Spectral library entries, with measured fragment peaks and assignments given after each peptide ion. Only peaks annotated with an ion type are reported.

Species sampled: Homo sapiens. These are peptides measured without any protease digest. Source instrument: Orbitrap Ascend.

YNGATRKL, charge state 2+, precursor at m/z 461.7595
136.0758 728 imm Y
250.1191 40 a2
260.1973 13 y2
261.0871 70 b2-NH3
278.1135 129 b2
294.6957 11 y5²⁺
335.1343 48 b3
386.2145 33 internal GATR
386.2519 21 internal TRK
416.2996 16 y3
452.7532 60 prec-H2O²⁺
517.3464 176 y4
588.3833 100 y5
627.3934 11 y6-H2O
645.4048 999 y6
646.3009 16 b6-NH3
663.3223 21 b6
742.4223 288 y7-NH3
759.4471 697 y7
774.3824 47 b7-NH3
791.4139 11 b7
922.5133 598 prec
Confidence in the match: confident

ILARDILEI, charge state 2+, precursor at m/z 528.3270
132.1020 130 y1
199.1807 122 a2
227.1756 29 b2
243.1341 367 y2-H2O
261.1442 26 y2
569.3414 167 b5
654.4318 47 a6
682.4255 419 b6
758.4450 37 y6
767.5152 169 a7
795.5090 807 b7
811.4673 194 y7-H2O
829.4796 331 y7
896.5551 144 a8
924.5519 999 b8
942.5687 163 y8
Confidence in the match: confident

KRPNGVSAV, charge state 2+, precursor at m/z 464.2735
118.0864 71 y1
189.1236 178 y2
258.1459 53 y3-H2O
268.1773 65 b2-NH3
276.1559 64 y3
285.2040 98 b2
326.6988 78 b6²⁺
553.3214 79 b5
624.3975 684 a6
635.3661 56 b6-NH3
643.3451 50 y7
652.3899 554 b6
721.4114 473 b7-H2O
739.4218 457 b7
782.4642 672 a8
810.4586 999 b8
Confidence in the match: confident